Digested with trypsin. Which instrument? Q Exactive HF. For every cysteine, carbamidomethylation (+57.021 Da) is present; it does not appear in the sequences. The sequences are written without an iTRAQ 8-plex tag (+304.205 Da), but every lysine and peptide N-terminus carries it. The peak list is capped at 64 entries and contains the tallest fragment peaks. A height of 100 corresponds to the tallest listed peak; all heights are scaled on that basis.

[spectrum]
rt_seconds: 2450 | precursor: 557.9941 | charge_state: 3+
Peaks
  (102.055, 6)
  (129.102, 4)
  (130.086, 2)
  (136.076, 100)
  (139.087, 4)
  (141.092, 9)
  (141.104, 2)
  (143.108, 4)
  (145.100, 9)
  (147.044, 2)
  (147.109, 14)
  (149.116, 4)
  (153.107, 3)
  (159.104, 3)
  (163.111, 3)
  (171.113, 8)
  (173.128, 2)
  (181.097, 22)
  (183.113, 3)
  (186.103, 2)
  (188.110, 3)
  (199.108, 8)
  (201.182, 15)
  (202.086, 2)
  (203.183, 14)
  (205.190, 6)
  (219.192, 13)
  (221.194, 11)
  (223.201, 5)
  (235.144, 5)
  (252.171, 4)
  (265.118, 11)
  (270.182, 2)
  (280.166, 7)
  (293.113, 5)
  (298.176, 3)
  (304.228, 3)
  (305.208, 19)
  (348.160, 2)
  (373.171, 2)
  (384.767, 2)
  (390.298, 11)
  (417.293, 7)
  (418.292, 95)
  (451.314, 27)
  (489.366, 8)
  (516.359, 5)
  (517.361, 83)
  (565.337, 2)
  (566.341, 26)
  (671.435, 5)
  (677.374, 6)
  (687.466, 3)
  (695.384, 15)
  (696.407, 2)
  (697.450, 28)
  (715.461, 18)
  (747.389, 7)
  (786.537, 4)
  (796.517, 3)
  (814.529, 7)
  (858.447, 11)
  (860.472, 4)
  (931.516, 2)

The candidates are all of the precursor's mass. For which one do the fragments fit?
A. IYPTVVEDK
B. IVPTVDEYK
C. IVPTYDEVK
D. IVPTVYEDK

Which one? D, IVPTVYEDK. The b and y ions that match come to 4 for A, 6 for B, 4 for C and 8 for D.

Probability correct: 0.99
Marked peaks:
  102.055 immonium E
  136.076 immonium Y
  171.113 internal PT-CO
  181.097 internal PT-H2O
  199.108 internal PT
  265.118 internal YE-CO
  280.166 internal VPT-H2O
  293.113 internal YE
  298.176 internal VPT
  305.208 whole tag
  390.298 a1
  418.292 b1
  451.314 y1
  489.366 a2
  517.361 b2
  566.341 y2
  677.374 y3-H2O
  687.466 a4
  695.384 y3
  697.450 b4-H2O
  715.461 b4
  786.537 a5
  796.517 b5-H2O
  814.529 b5
  858.447 y4